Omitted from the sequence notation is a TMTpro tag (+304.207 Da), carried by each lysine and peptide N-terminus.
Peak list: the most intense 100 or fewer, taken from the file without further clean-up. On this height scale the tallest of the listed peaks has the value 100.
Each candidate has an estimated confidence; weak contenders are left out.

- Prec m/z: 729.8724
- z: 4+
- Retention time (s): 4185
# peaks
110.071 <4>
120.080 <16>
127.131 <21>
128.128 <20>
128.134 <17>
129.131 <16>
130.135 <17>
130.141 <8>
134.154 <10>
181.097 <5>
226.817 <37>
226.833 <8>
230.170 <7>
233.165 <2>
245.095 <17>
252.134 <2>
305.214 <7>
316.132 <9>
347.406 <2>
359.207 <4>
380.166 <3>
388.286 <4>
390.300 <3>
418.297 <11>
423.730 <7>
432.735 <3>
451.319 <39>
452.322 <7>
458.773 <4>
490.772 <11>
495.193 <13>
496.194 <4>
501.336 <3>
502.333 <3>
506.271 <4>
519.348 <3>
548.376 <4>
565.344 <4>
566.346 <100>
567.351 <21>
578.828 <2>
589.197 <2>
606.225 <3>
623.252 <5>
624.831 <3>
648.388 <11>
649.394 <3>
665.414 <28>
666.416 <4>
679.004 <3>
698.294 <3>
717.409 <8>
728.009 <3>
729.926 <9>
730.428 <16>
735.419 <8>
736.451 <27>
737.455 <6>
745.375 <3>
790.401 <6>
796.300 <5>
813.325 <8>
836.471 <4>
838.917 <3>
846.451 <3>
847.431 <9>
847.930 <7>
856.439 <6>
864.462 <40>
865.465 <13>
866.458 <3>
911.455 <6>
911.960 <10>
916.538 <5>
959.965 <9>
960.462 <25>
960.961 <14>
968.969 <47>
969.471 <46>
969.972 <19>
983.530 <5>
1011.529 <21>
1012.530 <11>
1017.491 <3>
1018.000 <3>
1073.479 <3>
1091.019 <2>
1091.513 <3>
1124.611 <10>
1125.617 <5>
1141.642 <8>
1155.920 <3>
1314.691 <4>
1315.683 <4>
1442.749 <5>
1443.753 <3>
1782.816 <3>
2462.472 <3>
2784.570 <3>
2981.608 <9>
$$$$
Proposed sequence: ITESEFLW(kyn)QHNQDPM(ox)AVDK - 0.90
Modified residues: oxidation to kynurenine on W8 and oxidation on M15 | Molecular formula: C116[13C]14H200N28[15N]4O41S | Error: -0.5 ppm | Explained intensity: 80% | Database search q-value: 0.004 | Measured neutral mass: 2915.460 Da | Order not shown by the fragments: none
Explained peaks: 110.071 -> immonium H, 120.080 -> immonium F, 127.131 -> reporter, 128.128 -> reporter, 128.134 -> reporter, 129.131 -> reporter, 130.135 -> reporter, 130.141 -> reporter, 134.154 -> reporter, 245.095 -> int. PM(ox), 305.214 -> whole tag, 316.132 -> int. PM(ox)A, 380.166 -> int. QHN, 390.300 -> a1, 418.297 -> b1, 451.319 -> y1, 452.322 -> y1 13C, 458.773 -> y6-CH4SO 2+, 490.772 -> y6 2+, 495.193 -> int. HNQD, 496.194 -> int. HNQD 13C, 501.336 -> b2-H2O, 519.348 -> b2, 566.346 -> y2, 567.351 -> y2 13C, 648.388 -> b3, 649.394 -> b3 13C, 665.414 -> y3, 666.416 -> y3 13C, 717.409 -> b4-H2O, 735.419 -> b4, 736.451 -> y4, 737.455 -> y4 13C, 790.401 -> b10 2+, 836.471 -> a5, 838.917 -> b11-NH3 2+, 846.451 -> b5-H2O, 847.431 -> b11 2+, 847.930 -> b11 2+ 13C, 864.462 -> b5, 865.465 -> b5 13C, 866.458 -> y5-NH3, 911.455 -> b12 2+, 911.960 -> b12 2+ 13C, 916.538 -> y6-CH4SO, 959.965 -> b13-H2O 2+, 960.462 -> b13-NH3 2+, 960.961 -> b13-NH3 2+ 13C, 968.969 -> b13 2+, 969.471 -> b13 2+ 13C, 969.972 -> b13 2+ 13C2, 983.530 -> a6, 1011.529 -> b6, 1012.530 -> b6 13C, 1017.491 -> b14 2+, 1018.000 -> b14 2+ 13C, 1091.019 -> b15 2+, 1091.513 -> b15 2+ 13C, 1124.611 -> b7, 1125.617 -> b7 13C, 1314.691 -> b8, 1442.749 -> b9, 1443.753 -> b9 13C

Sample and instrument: Protease for the digest: trypsin. Acquired on Orbitrap Fusion Lumos.